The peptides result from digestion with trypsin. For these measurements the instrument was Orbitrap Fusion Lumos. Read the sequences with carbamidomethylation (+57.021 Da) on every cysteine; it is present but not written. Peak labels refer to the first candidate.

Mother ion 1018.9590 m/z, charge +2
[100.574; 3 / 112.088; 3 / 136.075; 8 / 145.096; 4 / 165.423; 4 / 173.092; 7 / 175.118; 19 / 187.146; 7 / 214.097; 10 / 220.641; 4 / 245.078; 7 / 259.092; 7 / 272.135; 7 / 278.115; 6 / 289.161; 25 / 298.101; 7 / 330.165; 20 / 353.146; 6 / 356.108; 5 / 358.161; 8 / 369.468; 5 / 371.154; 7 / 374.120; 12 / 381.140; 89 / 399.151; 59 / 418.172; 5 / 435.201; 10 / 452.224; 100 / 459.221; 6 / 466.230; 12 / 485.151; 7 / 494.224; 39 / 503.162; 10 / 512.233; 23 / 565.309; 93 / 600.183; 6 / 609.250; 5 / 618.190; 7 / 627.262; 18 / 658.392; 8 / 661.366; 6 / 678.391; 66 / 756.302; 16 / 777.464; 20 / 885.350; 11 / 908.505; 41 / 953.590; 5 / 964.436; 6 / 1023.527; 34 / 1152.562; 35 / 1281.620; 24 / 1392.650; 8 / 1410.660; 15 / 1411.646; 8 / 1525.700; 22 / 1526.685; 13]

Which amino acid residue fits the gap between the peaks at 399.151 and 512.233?
That is a gap of 113.082, so it matches leucine or isoleucine (L/I) (residue mass 113.084).

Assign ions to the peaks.
- y1 +R, 175.118
- y2 +N, 289.161
- y3 +Y, 452.224
- y4 +I, 565.309
- y5 +I, 678.391
- y6 +V, 777.464
- y7 +M, 908.505
- y8 +D, 1023.527
- y9 +E, 1152.562
- y10 +E, 1281.620
- y11 +E, 1410.660
- y12 +D, 1525.700
- b3 +[Gln->pyro-Glu]-QDA, 298.101
- b4 +T, 399.151
- b5 +L, 512.233
- b6 +D, 627.262
- b7 +E, 756.302
- b8 +E, 885.350
- y2-NH3, 272.135
- y3-NH3, 435.201
- y5-NH3, 661.366
- y11-H2O, 1392.650
- b4-H2O, 381.140
- b5-H2O, 494.224
- b6-H2O, 609.250
- a4, 371.154
- int. AT-CO, 145.096
- int. AT, 173.092
- int. DE, 245.078
- int. EE, 259.092
- int. YN, 278.115
- int. TLD, 330.165
- int. DEE-H2O, 356.108
- int. LDE, 358.161
- int. DEE, 374.120
- int. DEEE, 503.162
- imm(R-NH3), 112.088
- imm(Y), 136.075

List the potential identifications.
1. [Gln->pyro-Glu]-QDATLDEEEDMVIIYNR	99%

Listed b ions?
b3, b4, b5, b6, b7 and b8.

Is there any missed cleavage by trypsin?
No site was missed.

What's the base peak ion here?
That peak, m/z 452.224, is y3: the last 3 residues (YNR), charge 1+.